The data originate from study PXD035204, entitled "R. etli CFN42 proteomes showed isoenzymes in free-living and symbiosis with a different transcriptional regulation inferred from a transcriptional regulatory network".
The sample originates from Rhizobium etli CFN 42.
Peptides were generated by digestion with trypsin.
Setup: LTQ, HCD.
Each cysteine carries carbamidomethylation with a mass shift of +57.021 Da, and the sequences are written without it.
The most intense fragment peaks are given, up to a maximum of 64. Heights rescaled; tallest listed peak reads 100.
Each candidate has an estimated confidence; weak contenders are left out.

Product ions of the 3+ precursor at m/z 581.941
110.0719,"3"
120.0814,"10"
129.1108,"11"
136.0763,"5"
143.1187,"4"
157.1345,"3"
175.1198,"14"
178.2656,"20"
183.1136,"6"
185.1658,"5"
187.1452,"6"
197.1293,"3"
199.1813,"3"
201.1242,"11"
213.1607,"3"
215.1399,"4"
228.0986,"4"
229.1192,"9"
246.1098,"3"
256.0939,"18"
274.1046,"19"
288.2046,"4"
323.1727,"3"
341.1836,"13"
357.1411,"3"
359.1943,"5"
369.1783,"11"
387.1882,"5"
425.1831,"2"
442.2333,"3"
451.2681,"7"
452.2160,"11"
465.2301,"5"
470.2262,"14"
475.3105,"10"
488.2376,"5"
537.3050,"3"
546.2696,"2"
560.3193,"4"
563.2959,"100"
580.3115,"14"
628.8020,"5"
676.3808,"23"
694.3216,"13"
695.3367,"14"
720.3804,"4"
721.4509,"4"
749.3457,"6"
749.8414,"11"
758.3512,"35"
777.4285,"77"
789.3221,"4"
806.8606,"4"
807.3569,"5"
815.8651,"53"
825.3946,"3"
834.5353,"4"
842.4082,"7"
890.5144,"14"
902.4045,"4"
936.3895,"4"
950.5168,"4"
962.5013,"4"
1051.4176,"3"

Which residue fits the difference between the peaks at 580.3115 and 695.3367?
Measured gap 115.0252 versus residue mass 115.0269: a match to aspartate (D).

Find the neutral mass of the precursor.
With 1.00728 as the proton mass, (m/z − 1.00728) × 3 = 1742.801 Da.

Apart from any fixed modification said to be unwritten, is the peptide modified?
No, there is none to report.

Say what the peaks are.
120.0814 immonium F, 136.0763 immonium Y, 175.1198 y1, 201.1242 a2, 229.1192 b2, 288.2046 y2, 387.1882 b6^2, 451.2681 y3, 580.3115 y4, 628.8020 y9^2, 694.3216 y10^2, 695.3367 y5, 749.3457 y11-H2O^2, 749.8414 y11-NH3^2, 758.3512 y11^2, 806.8606 y12-H2O^2, 807.3569 y12-NH3^2, 815.8651 y12^2, 842.4082 y6, 902.4045 b7

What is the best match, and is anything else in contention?
#1 LDQMREEFDEYLR | 99%

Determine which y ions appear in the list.
y1, y2, y3, y4, y5, y6, y9, y10, y11 and y12.

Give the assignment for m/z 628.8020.
The signal at m/z 628.8020 is annotated y9^2: the last 9 residues (REEFDEYLR), charge 2+.